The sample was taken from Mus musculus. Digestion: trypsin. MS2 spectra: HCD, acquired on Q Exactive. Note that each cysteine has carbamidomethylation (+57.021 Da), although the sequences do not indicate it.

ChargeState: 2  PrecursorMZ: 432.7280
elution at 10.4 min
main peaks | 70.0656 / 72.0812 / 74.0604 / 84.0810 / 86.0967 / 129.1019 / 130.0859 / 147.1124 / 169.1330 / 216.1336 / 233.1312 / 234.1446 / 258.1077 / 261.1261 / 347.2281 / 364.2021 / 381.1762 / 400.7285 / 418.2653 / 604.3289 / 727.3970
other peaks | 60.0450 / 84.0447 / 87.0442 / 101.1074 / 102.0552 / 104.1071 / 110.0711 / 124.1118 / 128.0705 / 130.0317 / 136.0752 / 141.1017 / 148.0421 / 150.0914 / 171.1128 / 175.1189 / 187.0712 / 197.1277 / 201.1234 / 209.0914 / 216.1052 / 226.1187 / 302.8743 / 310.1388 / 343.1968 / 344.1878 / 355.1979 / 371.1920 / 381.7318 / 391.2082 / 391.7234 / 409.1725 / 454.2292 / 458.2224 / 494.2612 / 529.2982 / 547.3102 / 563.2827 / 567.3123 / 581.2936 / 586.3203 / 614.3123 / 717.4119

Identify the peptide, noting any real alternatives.
M(ox)LGEALSK
ID confidence: very strong, 99%

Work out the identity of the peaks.
60.0450	Imm-S
84.0447	Imm-E-18
84.0810	Imm-K-17
86.0967	Imm-L/I
101.1074	Imm-K
102.0552	Imm-E
129.1019	y1-18
130.0859	y1-17
147.1124	y1
171.1128	internal LG
187.0712	internal GE
197.1277	b2-64
201.1234	y4-17(2+)
216.1336	y2-18
233.1312	a2
234.1446	y2
258.1077	internal GEA
261.1261	b2
347.2281	y3
371.1920	internal LGEA
400.7285	precursor-64(2+)
418.2653	y4
454.2292	b5-64
529.2982	y5-18
547.3102	y5
567.3123	b6-64
586.3203	y6-18
604.3289	y6
717.4119	y7